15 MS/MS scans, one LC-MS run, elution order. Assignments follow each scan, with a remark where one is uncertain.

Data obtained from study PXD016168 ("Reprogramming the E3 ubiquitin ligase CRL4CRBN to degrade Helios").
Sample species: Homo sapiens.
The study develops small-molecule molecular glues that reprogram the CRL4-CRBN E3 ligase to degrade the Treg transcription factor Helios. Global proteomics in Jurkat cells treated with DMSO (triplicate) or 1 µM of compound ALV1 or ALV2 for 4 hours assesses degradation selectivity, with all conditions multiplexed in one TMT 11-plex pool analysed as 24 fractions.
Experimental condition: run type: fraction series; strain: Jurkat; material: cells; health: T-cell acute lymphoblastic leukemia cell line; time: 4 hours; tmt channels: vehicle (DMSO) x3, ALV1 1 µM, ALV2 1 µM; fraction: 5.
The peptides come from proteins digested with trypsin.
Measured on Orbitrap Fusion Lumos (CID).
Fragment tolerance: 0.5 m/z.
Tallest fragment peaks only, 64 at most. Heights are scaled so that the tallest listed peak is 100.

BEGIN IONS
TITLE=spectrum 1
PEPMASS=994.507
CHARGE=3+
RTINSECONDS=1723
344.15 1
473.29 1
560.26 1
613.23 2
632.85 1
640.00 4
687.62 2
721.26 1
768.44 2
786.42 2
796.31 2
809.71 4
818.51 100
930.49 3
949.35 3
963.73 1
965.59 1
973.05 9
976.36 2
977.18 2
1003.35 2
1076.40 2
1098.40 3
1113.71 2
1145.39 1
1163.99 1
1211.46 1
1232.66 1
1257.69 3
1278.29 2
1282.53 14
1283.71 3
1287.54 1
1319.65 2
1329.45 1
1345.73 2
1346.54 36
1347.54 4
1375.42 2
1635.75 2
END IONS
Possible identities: {"[TMT6plex]-NPNQSSQVM[Oxidation]DPPTARPTEPESPK[TMT6plex]": "good"}
Formula: C120[13C]8H207N33[15N]2O44S
Neutral mass: 2980.499 Da
Labelled peaks:
- 1635.75: y13
- 818.51: y13^2
- 949.35: y15^2
- 1346.54: b10
- 1098.40: b18^2
- 1347.54: b10 M+1

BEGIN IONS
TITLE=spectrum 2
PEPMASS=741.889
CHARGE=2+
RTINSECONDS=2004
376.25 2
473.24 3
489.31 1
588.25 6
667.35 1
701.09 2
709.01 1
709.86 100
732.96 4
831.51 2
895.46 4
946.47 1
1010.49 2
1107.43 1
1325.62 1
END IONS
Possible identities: {"[TMT6plex]-QDDC[Carbamidomethyl]M[Oxidation]VLK[TMT6plex]": "good"}
Formula: C56[13C]8H109N13[15N]2O20S2
Neutral mass: 1481.763 Da
Labelled peaks:
- 376.25: y1
- 489.31: y2
- 1010.49: y6
- 473.24: b2
- 588.25: b3
- 732.96: precursor-18^2

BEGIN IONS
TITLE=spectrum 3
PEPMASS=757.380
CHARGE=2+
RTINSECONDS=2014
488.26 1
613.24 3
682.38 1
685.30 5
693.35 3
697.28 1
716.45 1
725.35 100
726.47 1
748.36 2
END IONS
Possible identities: {"[TMT6plex]-EEM[Oxidation]AASAYLQR": "tentative"}
Neutral mass: 1512.745 Da
Labelled peaks:
- 748.36: precursor-18^2

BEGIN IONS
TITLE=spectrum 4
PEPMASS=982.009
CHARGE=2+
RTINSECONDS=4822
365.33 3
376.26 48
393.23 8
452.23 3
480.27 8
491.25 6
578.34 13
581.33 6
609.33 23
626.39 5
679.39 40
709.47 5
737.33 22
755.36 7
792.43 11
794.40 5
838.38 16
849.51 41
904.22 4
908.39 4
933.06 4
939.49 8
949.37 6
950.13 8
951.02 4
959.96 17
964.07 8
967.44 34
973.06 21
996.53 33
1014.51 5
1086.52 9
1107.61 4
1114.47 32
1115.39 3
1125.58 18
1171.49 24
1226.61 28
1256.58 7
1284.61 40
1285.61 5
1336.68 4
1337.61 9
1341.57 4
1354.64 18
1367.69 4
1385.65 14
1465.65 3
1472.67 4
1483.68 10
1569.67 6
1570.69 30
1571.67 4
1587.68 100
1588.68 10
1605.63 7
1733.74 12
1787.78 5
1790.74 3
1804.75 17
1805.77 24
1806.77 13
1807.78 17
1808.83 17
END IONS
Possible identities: {"[TMT6plex]-YSEQTEFGITSDK[TMT6plex]": "firm"}
Formula: C81[13C]8H137N17[15N]2O30
Neutral mass: 1962.003 Da
Labelled peaks:
- 376.26: y1
- 491.25: y2
- 578.34: y3
- 679.39: y4
- 792.43: y5
- 849.51: y6
- 996.53: y7
- 1125.58: y8
- 1226.61: y9
- 1354.64: y10
- 1483.68: y11
- 1570.69: y12
- 393.23: b1
- 480.27: b2
- 609.33: b3
- 737.33: b4
- 838.38: b5
- 967.44: b6
- 1114.47: b7
- 1171.49: b8
- 1284.61: b9
- 1385.65: b10
- 1472.67: b11
- 1587.68: b12
- 1107.61: y8-18
- 1336.68: y10-18
- 1337.61: y10-17
- 1465.65: y11-18
- 949.37: b6-18
- 1367.69: b10-18
- 1569.67: b12-18
- 365.33: a1
- 452.23: a2
- 581.33: a3
- 709.47: a4
- 939.49: a6
- 1086.52: a7
- 1256.58: a9
- 973.06: precursor-18^2
- 1115.39: b7 M+1
- 1285.61: b9 M+1
- 1571.67: y12 M+1
- 1588.68: b12 M+1

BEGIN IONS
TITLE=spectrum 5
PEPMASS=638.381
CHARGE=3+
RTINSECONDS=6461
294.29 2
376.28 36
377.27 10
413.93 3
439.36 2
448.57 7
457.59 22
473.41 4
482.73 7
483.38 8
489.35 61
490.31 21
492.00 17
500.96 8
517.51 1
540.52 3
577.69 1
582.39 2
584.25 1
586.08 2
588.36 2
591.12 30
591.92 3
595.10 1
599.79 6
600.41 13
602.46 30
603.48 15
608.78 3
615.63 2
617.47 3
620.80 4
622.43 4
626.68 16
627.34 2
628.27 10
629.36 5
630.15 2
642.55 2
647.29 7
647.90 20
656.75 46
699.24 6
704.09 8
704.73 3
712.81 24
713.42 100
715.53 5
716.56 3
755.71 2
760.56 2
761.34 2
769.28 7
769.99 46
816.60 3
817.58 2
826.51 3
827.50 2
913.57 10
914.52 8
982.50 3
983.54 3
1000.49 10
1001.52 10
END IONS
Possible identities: {"[TMT6plex]-HNFPTSSPTLLIK[TMT6plex]": "firm"}
Formula: C83[13C]8H147N19[15N]2O23
Neutral mass: 1912.121 Da
Labelled peaks:
- 376.28: y1
- 489.35: y2
- 602.46: y3
- 715.53: y4
- 816.60: y5
- 913.57: y6
- 628.27: b3
- 826.51: b5
- 1000.49: b7
- 599.79: b9^2
- 656.75: b10^2
- 712.81: b11^2
- 982.50: b7-18
- 647.29: b10-18^2
- 704.09: b11-18^2
- 457.59: y6^2 or b6^2
- 492.00: y7-18^2 or b7-18^2
- 500.96: y7^2 or b7^2
- 377.27: y1 M+1
- 490.31: y2 M+1
- 603.48: y3 M+1
- 629.36: b3 M+1
- 827.50: b5 M+1

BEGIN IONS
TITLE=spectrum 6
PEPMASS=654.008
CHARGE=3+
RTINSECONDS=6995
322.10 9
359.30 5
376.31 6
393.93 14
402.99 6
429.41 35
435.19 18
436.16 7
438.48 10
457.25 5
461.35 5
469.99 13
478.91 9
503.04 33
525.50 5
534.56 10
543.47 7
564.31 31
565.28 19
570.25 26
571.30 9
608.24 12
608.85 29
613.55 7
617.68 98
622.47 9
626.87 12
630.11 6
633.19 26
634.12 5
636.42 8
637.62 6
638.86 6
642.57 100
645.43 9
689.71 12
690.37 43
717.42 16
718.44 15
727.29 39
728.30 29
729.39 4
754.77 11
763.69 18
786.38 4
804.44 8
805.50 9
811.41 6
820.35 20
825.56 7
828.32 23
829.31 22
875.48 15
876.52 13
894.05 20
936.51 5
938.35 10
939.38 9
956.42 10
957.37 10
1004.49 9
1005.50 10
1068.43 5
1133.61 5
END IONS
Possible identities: {"[TMT6plex]-QVIFSAEQTYELM[Oxidation]R": "firm"}
Formula: C84[13C]4H139N20[15N]O27S
Neutral mass: 1959.002 Da
Labelled peaks:
- 322.10: y2
- 435.19: y3
- 564.31: y4
- 727.29: y5
- 828.32: y6
- 956.42: y7
- 478.91: y7^2
- 543.47: y8^2
- 622.47: y10^2
- 457.25: b2
- 717.42: b4
- 804.44: b5
- 875.48: b6
- 1004.49: b7
- 503.04: b7^2
- 617.68: b9^2
- 763.69: b11^2
- 820.35: b12^2
- 938.35: y7-18
- 1068.43: y8-17
- 786.38: b5-18
- 429.41: a2
- 436.16: y3 M+1

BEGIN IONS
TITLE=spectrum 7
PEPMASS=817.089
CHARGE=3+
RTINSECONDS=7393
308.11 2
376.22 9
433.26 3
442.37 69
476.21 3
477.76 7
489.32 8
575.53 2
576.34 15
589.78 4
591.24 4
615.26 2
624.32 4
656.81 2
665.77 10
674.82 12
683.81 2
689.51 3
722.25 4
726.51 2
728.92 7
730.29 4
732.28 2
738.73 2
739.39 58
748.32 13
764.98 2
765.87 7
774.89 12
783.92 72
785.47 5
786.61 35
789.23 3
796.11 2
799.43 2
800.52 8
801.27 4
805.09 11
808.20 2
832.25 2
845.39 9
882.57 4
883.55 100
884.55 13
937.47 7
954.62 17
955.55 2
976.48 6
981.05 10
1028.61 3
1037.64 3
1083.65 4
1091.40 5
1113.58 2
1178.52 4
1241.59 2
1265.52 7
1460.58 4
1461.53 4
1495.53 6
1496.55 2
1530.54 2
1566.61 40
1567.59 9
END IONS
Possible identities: {"[TMT6plex]-AGSDGDIMDSSTEAPPISIK[TMT6plex]": "firm"}
Formula: C98[13C]8H175N23[15N]2O38S
Neutral mass: 2448.245 Da
Labelled peaks:
- 376.22: y1
- 489.32: y2
- 576.34: y3
- 689.51: y4
- 786.61: y5
- 883.55: y6
- 442.37: y6^2
- 954.62: y7
- 477.76: y7^2
- 1083.65: y8
- 732.28: b6
- 845.39: b7
- 976.48: b8
- 1091.40: b9
- 1178.52: b10
- 589.78: b10^2
- 1265.52: b11
- 683.81: b12^2
- 1495.53: b13
- 748.32: b13^2
- 1566.61: b14
- 783.92: b14^2
- 832.25: b15^2
- 981.05: b18^2
- 624.32: b11-18^2
- 674.82: b12-18^2
- 739.39: b13-18^2
- 774.89: b14-18^2
- 1028.61: b19-18^2
- 884.55: y6 M+1
- 955.55: y7 M+1
- 1496.55: b13 M+1
- 1567.59: b14 M+1

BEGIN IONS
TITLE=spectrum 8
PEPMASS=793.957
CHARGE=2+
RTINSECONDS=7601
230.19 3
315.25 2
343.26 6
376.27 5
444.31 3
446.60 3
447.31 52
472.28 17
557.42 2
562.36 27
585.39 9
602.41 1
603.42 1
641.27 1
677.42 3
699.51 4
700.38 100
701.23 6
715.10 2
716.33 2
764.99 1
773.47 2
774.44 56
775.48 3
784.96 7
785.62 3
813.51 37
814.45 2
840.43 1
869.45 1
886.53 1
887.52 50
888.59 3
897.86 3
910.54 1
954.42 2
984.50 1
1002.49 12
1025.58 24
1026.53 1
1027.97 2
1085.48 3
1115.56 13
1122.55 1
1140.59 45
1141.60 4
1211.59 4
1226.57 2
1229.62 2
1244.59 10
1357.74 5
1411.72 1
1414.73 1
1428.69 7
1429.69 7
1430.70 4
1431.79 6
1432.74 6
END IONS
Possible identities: {"[TMT6plex]-LELDIPDDAK[TMT6plex]": "firm"}
Formula: C65[13C]8H121N13[15N]2O23
Neutral mass: 1585.899 Da
Labelled peaks:
- 376.27: y1
- 447.31: y2
- 562.36: y3
- 677.42: y4
- 774.44: y5
- 887.52: y6
- 1002.49: y7
- 1115.56: y8
- 1244.59: y9
- 343.26: b1
- 472.28: b2
- 585.39: b3
- 700.38: b4
- 813.51: b5
- 910.54: b6
- 1025.58: b7
- 1140.59: b8
- 1211.59: b9
- 869.45: y6-18
- 984.50: y7-18
- 1226.57: y9-18
- 1122.55: b8-18
- 315.25: a1
- 444.31: a2
- 557.42: a3
- 784.96: precursor-18^2
- 701.23: b4 M+1
- 775.48: y5 M+1
- 814.45: b5 M+1
- 888.59: y6 M+1
- 1026.53: b7 M+1
- 1141.60: b8 M+1

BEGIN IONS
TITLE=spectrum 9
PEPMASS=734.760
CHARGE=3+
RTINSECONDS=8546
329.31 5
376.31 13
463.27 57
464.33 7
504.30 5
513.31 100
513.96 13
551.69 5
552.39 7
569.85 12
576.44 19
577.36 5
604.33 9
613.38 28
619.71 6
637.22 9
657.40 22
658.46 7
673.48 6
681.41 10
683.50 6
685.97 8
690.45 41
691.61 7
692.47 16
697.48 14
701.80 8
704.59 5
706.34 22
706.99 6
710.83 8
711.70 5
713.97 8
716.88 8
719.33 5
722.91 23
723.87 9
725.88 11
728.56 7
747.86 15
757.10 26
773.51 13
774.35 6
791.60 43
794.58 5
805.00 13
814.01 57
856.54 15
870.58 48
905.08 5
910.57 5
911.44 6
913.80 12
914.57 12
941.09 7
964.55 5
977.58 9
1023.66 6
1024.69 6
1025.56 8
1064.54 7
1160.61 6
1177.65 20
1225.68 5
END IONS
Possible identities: {"[TMT6plex]-RQPVSLDLSWTNISK[TMT6plex]": "firm"}
Formula: C93[13C]8H166N24[15N]2O28
Neutral mass: 2201.258 Da
Labelled peaks:
- 376.31: y1
- 463.27: y2
- 576.44: y3
- 690.45: y4
- 791.60: y5
- 977.58: y6
- 1064.54: y7
- 1177.65: y8
- 910.57: b6
- 1025.56: b7
- 513.31: b7^2
- 569.85: b8^2
- 1225.68: b9
- 613.38: b9^2
- 706.34: b10^2
- 757.10: b11^2
- 814.01: b12^2
- 870.58: b13^2
- 673.48: y4-17
- 773.51: y5-18
- 692.47: b4-18
- 504.30: b7-18^2
- 604.33: b9-18^2
- 697.48: b10-18^2
- 747.86: b11-18^2
- 805.00: b12-18^2
- 464.33: y2 M+1
- 577.36: y3 M+1
- 691.61: y4 M+1
- 774.35: y5-18 M+1

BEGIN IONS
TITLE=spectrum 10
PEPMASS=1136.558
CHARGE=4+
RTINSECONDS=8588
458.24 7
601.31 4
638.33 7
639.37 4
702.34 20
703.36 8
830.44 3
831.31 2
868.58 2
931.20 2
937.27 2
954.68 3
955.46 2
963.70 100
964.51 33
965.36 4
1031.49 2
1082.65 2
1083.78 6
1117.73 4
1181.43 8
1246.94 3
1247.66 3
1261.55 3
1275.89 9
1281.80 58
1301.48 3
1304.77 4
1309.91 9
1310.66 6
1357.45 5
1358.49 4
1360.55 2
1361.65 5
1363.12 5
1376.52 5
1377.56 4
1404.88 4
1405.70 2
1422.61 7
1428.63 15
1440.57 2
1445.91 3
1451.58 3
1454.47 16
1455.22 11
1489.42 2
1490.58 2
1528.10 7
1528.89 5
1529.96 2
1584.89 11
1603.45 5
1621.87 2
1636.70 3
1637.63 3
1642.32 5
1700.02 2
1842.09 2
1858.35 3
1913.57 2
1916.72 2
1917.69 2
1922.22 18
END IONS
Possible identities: {"[TMT6plex]-QNEPGLQTEDVQK[TMT6plex]PPLQMDNSVFLDDDSNQPM[Oxidation]PVSR": "good"}
Formula: C187[13C]8H310N50[15N]2O68S2
Neutral mass: 4542.203 Da
Labelled peaks:
- 458.24: y4
- 702.34: y6
- 830.44: y7
- 1031.49: y9
- 1261.55: y11
- 1376.52: y12
- 1636.70: y14
- 1309.91: y23^2
- 601.31: b3
- 963.70: b13^2
- 1246.94: b18^2
- 1404.88: b21^2
- 1454.47: b22^2
- 1528.10: b23^2
- 1422.61: b11-18
- 703.36: y6 M+1
- 831.31: y7 M+1
- 1377.56: y12 M+1
- 1637.63: y14 M+1

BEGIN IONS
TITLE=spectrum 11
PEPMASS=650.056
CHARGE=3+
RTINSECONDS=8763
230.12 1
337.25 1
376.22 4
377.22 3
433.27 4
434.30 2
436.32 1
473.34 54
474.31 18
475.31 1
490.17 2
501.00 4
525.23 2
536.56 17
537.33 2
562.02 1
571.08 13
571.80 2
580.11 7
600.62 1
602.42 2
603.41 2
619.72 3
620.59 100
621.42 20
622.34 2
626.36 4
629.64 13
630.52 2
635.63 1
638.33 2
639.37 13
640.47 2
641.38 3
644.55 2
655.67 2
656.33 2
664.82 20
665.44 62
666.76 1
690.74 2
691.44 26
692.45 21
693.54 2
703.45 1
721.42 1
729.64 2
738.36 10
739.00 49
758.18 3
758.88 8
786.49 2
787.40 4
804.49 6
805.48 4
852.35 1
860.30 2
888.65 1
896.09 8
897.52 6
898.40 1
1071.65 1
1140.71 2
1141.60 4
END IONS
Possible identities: {"[TMT6plex]-TTGITTPVASVAFPK[TMT6plex]": "firm"}
Formula: C84[13C]8H152N18[15N]2O25
Neutral mass: 1947.146 Da
Labelled peaks:
- 376.22: y1
- 473.34: y2
- 691.44: y4
- 758.88: y13^2
- 804.49: b6
- 501.00: b8^2
- 1071.65: b9
- 536.56: b9^2
- 580.11: b10^2
- 629.64: b11^2
- 738.36: b13^2
- 1140.71: b10-18
- 571.08: b10-18^2
- 729.64: b13-18^2
- 620.59: b11-18^2 or y3
- 664.82: b12^2 or y11-18^2
- 474.31: y2 M+1
- 805.48: b6 M+1

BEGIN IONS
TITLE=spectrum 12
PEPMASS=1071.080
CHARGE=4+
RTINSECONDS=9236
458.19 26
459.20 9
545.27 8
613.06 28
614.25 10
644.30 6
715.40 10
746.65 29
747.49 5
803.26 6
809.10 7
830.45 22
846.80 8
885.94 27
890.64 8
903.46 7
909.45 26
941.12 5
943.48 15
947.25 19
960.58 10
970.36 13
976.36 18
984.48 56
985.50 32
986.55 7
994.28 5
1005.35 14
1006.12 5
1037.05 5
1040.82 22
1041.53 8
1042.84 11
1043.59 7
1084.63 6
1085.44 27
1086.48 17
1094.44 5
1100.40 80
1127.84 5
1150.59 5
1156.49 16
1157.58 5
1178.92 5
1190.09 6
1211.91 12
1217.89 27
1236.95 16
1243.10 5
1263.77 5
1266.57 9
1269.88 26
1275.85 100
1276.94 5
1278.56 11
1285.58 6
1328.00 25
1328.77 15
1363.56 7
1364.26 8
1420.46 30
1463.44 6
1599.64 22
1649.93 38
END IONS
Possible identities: {"[TMT6plex]-K[TMT6plex]EPVLAQPAVSNSGTAASSTSLVALSAEATPATTGVPDAR": "good"}
Formula: C178[13C]8H312N48[15N]2O64
Neutral mass: 4280.291 Da
Labelled peaks:
- 458.19: y4
- 715.40: y7
- 984.48: y10
- 1085.44: y11
- 1156.49: y12
- 1285.58: y13
- 613.06: b7^2
- 746.65: b10^2
- 846.80: b12^2
- 890.64: b13^2
- 1040.82: b17^2
- 1278.56: b22^2
- 1328.00: b23^2
- 1363.56: b24^2
- 1463.44: b26^2
- 1005.35: b16^2 or y21-18^2
- 459.20: y4 M+1
- 985.50: y10 M+1
- 1086.48: y11 M+1
- 1157.58: y12 M+1

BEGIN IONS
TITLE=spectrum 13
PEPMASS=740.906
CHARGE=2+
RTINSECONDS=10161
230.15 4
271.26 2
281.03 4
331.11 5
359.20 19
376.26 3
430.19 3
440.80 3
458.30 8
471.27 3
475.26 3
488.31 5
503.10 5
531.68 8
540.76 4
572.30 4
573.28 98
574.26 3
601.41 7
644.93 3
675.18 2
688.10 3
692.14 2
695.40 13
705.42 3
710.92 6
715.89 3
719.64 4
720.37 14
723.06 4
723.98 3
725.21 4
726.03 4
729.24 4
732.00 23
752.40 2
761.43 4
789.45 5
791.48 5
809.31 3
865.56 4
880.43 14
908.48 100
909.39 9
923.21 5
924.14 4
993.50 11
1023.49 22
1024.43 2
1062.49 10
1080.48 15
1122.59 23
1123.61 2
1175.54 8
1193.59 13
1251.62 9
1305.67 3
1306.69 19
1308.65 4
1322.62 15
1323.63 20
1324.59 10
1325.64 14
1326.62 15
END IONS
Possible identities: {"[TMT6plex]-EVDFC[Carbamidomethyl]ISLLR": "firm"}
Formula: C63[13C]4H110N15[15N]O19S
Neutral mass: 1479.797 Da
Labelled peaks:
- 488.31: y4
- 601.41: y5
- 761.43: y6
- 908.48: y7
- 1023.49: y8
- 1122.59: y9
- 359.20: b1
- 458.30: b2
- 573.28: b3
- 720.37: b4
- 880.43: b5
- 993.50: b6
- 1080.48: b7
- 1193.59: b8
- 1306.69: b9
- 271.26: y2-17
- 471.27: y4-17
- 1062.49: b7-18
- 1175.54: b8-18
- 331.11: a1
- 430.19: a2
- 732.00: precursor-18^2
- 574.26: b3 M+1
- 909.39: y7 M+1
- 1024.43: y8 M+1
- 1123.61: y9 M+1

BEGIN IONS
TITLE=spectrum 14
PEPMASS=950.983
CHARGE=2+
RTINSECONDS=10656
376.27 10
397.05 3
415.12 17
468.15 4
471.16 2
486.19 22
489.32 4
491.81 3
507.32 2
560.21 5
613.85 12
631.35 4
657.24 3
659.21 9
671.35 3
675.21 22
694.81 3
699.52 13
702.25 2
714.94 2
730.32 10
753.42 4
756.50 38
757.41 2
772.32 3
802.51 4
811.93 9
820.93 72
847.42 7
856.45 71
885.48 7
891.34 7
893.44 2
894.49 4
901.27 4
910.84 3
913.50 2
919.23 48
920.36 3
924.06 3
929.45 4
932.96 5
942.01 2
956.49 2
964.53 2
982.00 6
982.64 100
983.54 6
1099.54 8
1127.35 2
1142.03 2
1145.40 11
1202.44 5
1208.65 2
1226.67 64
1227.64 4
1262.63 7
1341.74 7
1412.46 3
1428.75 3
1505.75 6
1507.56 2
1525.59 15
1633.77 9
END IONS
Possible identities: {"[Acetyl]-M[Oxidation]APDSDPFPEGPLLK[TMT6plex]": "firm"}
Formula: C83[13C]4H134N17[15N]O27S
Neutral mass: 1899.951 Da
Labelled peaks:
- 376.27: y1
- 489.32: y2
- 699.52: y4
- 756.50: y5
- 885.48: y6
- 982.64: y7
- 491.81: y7^2
- 1226.67: y9
- 613.85: y9^2
- 1341.74: y10
- 671.35: y10^2
- 1428.75: y11
- 820.93: y13^2
- 856.45: y14^2
- 560.21: b5
- 675.21: b6
- 772.32: b7
- 919.23: b8
- 1145.40: b10
- 1202.44: b11
- 1412.46: b13
- 1525.59: b14
- 964.53: y7-18
- 1208.65: y9-18
- 811.93: y13-18^2
- 847.42: y14-18^2
- 657.24: b6-18
- 901.27: b8-18
- 1127.35: b10-18
- 1507.56: b14-18
- 891.34: a8
- 757.41: y5 M+1
- 920.36: b8 M+1
- 983.54: y7 M+1
- 1227.64: y9 M+1

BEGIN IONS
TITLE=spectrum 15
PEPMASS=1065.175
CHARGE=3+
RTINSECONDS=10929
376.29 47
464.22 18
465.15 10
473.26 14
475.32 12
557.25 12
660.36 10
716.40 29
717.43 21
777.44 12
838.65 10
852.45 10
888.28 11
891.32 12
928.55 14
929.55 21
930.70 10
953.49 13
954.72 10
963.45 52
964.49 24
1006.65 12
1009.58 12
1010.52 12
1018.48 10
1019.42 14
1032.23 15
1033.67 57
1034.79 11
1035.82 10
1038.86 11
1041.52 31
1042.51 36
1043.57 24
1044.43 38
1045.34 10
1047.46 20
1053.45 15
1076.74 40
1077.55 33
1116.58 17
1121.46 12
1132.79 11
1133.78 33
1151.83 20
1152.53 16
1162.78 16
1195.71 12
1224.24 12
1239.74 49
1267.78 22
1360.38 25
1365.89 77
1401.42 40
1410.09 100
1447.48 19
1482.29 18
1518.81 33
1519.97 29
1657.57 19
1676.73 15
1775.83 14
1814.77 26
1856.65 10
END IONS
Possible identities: {"[TMT6plex]-GGNVGYGEPSDQADVVMSM[Oxidation]TTDDFVK[TMT6plex]": "tentative", "[TMT6plex]-GGNVGYGEPSDQADVVM[Oxidation]SMTTDDFVK[TMT6plex]": "speculative"}
Neutral mass: 3192.503 Da
Labelled peaks (best match):
- 376.29: y1
- 475.32: y2
- 852.45: y5
- 953.49: y6
- 1518.81: y11
- 557.25: b4
- 777.44: b6
- 963.45: b8
- 838.65: b15^2
- 888.28: b16^2
- 1121.46: b20^2
- 1410.09: b25^2
- 1042.51: b9-18
- 1162.78: b21-18^2
- 964.49: b8 M+1
- 1043.57: b9-18 M+1
- 1519.97: y11 M+1